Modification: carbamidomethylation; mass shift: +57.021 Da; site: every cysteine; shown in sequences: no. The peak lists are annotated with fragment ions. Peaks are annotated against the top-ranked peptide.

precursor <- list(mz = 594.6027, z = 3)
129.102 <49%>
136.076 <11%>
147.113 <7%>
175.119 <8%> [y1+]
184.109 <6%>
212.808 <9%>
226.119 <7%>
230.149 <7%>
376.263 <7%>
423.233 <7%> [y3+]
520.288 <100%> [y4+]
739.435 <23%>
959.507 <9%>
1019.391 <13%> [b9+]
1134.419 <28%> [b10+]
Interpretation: SDETRDAEDDKPFTR 0.90
Modifications: none
Monoisotopic mass: 1780.7864 Da
Precursor error: -0.1 ppm
Explained intensity: 54%

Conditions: The sample derives from Microbacterium sp. Conditions of this sample: strain: Viu2A. The protein sample was treated with trypsin for digestion. The instrument was Q Exactive HF.